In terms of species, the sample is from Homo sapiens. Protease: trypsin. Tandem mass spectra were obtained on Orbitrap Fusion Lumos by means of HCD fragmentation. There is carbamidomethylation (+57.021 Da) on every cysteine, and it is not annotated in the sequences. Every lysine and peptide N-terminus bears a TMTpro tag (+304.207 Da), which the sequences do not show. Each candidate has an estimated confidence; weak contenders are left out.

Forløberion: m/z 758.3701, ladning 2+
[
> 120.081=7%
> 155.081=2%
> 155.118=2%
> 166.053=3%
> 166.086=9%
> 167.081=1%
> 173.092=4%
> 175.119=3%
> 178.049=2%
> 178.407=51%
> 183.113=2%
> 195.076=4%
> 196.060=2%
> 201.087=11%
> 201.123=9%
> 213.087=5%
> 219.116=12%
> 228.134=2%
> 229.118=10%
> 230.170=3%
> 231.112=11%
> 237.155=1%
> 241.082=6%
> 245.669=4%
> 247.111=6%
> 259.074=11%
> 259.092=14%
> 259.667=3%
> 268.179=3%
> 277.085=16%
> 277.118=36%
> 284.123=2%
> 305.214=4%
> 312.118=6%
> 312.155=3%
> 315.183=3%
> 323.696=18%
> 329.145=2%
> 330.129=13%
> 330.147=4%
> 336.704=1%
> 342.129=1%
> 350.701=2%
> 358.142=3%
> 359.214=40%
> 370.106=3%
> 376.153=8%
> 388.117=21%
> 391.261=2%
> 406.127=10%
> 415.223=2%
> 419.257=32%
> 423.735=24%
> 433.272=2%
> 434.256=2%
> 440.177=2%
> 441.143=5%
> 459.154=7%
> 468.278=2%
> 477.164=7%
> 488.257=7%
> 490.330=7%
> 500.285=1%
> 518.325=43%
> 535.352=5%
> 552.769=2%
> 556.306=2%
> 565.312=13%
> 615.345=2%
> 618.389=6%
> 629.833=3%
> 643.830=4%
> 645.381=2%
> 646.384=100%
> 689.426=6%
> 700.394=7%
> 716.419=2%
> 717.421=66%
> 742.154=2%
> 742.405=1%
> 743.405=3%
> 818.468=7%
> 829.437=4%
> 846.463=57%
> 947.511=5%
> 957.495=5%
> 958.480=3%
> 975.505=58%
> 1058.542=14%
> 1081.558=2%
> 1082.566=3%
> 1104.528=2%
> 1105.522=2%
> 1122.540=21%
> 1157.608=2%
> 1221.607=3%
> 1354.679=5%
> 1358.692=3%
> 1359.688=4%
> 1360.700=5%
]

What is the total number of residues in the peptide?
Number of residues: 10.

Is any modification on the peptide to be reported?
Yes. Modification list: oxidation on M7.

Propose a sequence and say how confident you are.
NVQAEEM(ox)VEF (confidence 0.99)

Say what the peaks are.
[(120.081, "imm. F"), (166.086, "y1"), (173.092, "internal AE-28"), (201.087, "internal AE"), (201.123, "internal VE-28"), (219.116, "internal M(ox)V-28"), (228.134, "internal VQ"), (229.118, "internal VE"), (241.082, "internal EE-18"), (247.111, "internal M(ox)V"), (259.074, "internal EM(ox)-18"), (259.092, "internal EE"), (277.085, "internal EM(ox)"), (277.118, "y2-18"), (305.214, "whole tag"), (312.118, "internal AEE-18"), (329.145, "internal QAE"), (330.129, "internal AEE"), (358.142, "internal EM(ox)V-18"), (376.153, "internal EM(ox)V"), (388.117, "internal EEM(ox)-18"), (391.261, "a1"), (406.127, "internal EEM(ox)"), (419.257, "b1"), (477.164, "internal AEEM(ox)"), (490.330, "a2"), (518.325, "b2"), (618.389, "a3"), (646.384, "b3"), (689.426, "a4"), (700.394, "b4-17"), (717.421, "b4"), (818.468, "a5"), (829.437, "b5-17"), (846.463, "b5"), (947.511, "a6"), (957.495, "b6-18"), (958.480, "b6-17"), (975.505, "b6"), (1058.542, "b7-64"), (1104.528, "b7-18"), (1105.522, "b7-17"), (1122.540, "b7"), (1157.608, "b8-64"), (1221.607, "b8")]

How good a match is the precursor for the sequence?
Theoretical m/z = 758.3697, thus error = +0.6 ppm.